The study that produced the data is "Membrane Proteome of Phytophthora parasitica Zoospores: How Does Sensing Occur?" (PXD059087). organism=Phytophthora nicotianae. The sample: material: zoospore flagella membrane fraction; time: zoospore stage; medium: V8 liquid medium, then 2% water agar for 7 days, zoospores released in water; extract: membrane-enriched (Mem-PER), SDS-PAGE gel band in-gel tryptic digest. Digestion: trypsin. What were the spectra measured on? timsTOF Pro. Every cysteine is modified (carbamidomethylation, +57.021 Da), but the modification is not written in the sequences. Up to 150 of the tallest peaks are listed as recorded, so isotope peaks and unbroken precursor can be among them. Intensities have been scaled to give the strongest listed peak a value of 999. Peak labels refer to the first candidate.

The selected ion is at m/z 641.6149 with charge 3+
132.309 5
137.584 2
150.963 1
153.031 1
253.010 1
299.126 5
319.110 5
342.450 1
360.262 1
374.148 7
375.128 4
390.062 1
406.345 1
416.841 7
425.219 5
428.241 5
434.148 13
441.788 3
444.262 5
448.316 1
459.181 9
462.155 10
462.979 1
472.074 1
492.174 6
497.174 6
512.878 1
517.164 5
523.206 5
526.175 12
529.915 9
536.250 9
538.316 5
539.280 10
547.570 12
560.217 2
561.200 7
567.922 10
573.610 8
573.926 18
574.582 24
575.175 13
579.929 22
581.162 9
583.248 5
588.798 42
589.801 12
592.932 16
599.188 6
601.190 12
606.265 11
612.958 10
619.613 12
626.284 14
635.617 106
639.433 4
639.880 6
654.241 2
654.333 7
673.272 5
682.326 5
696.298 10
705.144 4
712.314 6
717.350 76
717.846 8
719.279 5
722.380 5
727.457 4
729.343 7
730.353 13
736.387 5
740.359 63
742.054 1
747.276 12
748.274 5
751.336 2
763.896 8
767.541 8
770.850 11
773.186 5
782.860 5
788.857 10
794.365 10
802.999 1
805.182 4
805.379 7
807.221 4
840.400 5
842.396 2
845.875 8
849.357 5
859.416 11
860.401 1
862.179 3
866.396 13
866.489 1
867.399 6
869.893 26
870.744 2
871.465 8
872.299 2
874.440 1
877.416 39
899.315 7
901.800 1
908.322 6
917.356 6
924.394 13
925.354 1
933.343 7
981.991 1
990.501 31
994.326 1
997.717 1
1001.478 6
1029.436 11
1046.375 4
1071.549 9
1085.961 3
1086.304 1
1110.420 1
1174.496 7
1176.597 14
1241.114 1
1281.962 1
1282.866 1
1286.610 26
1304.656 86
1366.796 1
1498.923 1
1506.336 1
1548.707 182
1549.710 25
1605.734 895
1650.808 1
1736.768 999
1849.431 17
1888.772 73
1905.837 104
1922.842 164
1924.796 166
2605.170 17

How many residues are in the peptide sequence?
16 amino acid residues.

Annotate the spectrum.
| m/z | ion |
|---|---|
| 425.219 | y3 +YSR |
| 740.359 | y6 +SDL |
| 877.416 | y7 +H |
| 990.501 | y8 +I |
| 1176.597 | y9 +W |
| 588.798 | y9++ |
| 1304.656 | y10 +Q |
| 717.350 | y11++ +E |
| 1548.707 | y12 +D |
| 1605.734 | y13 +G |
| 1736.768 | y14 +M |
| 375.128 | b4 |
| 747.276 | b7 +DEQ |
| 933.343 | b8 +W |
| 859.416 | y7-H2O |
| 860.401 | y7-NH3 |
| 1286.610 | y10-H2O |
| 794.365 | y13-H2O++ |
| 924.394 | y15-H2O++ |
| 601.190 | b6-H2O |
| 583.248 | b10-H2O++ |
| 635.617 | precursor-H2O+++ |
| 1922.842 | precursor |
| 717.846 | y11++ isotope |
| 748.274 | b7 isotope |
| 1549.710 | y12 isotope |

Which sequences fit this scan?
GEMGDEQWIHSDLYSR - 0.99

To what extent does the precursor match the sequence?
The expected m/z is 641.6161, making the error -1.9 ppm.

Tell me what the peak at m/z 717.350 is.
The peak at m/z 717.350 comes from y11++, that is, the last 11 residues (EQWIHSDLYSR), charge 2+.